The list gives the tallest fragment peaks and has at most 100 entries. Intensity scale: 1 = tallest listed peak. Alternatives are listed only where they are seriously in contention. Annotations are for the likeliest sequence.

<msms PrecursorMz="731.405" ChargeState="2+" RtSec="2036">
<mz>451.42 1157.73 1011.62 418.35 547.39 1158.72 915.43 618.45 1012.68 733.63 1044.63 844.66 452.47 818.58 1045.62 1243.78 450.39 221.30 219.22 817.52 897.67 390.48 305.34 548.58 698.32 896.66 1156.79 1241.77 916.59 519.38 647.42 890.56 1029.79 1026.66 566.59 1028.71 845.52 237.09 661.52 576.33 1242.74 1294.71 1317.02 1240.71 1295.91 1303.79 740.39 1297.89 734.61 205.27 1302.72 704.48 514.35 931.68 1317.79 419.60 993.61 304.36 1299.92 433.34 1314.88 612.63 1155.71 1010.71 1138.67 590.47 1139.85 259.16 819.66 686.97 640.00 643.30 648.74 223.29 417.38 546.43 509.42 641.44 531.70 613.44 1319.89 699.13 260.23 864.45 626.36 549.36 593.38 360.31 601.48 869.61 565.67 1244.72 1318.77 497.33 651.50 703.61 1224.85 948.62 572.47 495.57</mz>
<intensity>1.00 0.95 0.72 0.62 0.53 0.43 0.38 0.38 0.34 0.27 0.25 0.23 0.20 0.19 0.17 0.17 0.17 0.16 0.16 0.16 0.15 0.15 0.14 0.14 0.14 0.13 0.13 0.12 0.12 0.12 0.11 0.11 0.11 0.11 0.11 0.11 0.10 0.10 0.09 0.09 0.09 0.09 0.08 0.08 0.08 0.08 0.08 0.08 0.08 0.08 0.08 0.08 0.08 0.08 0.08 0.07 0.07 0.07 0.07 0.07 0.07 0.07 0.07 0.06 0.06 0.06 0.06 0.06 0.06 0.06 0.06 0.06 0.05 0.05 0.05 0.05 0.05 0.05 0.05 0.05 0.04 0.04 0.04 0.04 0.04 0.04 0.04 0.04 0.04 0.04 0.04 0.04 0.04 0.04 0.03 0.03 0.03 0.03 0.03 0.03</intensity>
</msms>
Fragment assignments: 451.42 -> y1, 1011.62 -> b6, 418.35 -> b1, 547.39 -> b2, 915.43 -> y5, 618.45 -> b3, 1012.68 -> b6 M+1, 733.63 -> b4, 1044.63 -> y6, 844.66 -> y4, 452.47 -> y1 M+1, 1045.62 -> y6 M+1, 390.48 -> a1, 548.58 -> b2 M+1, 896.66 -> b5, 916.59 -> y5 M+1, 519.38 -> a2, 845.52 -> y4 M+1, 734.61 -> b4 M+1, 993.61 -> b6-18, 433.34 -> y1-18, 590.47 -> a3
Leading candidate: (+304.21)-LEADYDK(+304.21)
Match confidence: 0.95
Modifications: an iTRAQ 8-plex tag on the N-terminus and an iTRAQ 8-plex tag on K7 | Formula: C51[13C]14H104N14[15N]2O21 | Calculated monoisotopic mass: 1460.7972 Da | Bond coverage: 6 of 6 | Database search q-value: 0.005 | Neutral mass: 1460.795 Da | Order not fixed by the main ion series: none

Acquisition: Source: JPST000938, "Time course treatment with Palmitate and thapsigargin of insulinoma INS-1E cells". Sample: Rattus rattus. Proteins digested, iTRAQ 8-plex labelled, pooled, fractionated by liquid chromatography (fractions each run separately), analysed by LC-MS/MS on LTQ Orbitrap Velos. Sample details: material: INS-1E insulinoma cells; strain: INS-1E. The peptides come from proteins digested with trypsin. Spectra were acquired by CID fragmentation; the instrument was LTQ Orbitrap Velos. Fragment m/z values are accurate only to about 0.5.